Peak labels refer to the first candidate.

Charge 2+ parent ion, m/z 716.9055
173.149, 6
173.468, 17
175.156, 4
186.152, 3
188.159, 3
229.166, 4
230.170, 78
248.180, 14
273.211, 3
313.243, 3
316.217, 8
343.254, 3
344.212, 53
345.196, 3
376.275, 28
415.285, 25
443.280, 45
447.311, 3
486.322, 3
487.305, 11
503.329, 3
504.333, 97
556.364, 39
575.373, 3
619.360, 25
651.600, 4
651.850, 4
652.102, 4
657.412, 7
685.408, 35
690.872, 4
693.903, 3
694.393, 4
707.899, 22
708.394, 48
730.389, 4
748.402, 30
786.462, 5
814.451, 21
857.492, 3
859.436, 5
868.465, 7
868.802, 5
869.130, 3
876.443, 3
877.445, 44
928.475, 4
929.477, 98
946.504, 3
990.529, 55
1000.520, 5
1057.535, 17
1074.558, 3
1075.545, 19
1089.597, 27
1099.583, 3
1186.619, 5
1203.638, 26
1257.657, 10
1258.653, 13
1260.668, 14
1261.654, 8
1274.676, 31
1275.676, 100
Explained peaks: y1 +K[TMT6plex] at 376.275, y2 +Q at 504.333, y3 +D at 619.360, y4 +E at 748.402, y5 +E at 877.445, y6 +L at 990.529, y7 +V at 1089.597, b1 +[TMT6plex]-N at 344.212, b2 +V at 443.280, b3 +L at 556.364, b4 +E at 685.408, b5 +E at 814.451, b6 +D at 929.477, b7 +Q at 1057.535, y2-H2O at 486.322, y2-NH3 at 487.305, y4-H2O at 730.389, y5-H2O at 859.436, a1 at 316.217, a2 at 415.285, a4 at 657.412, p-H2O 2+ at 707.899, p-NH3 2+ at 708.394, tag ion at 230.170
Proposed peptide: [TMT6plex]-NVLEEDQK[TMT6plex] - 99%
Error: -0.7 ppm | Share of listed intensity explained: 69% | Bonds covered: 7 of 7 | Protein: Ribosomal protein (CTHT_0034790, G0S6G0) | Precursor neutral mass: 1431.796 Da

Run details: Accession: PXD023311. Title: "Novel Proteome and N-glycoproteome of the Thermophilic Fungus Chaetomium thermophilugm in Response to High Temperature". Taxonomy: Thermochaetoides thermophila. Proteolysis: trypsin. Setup: Q Exactive Plus, HCD.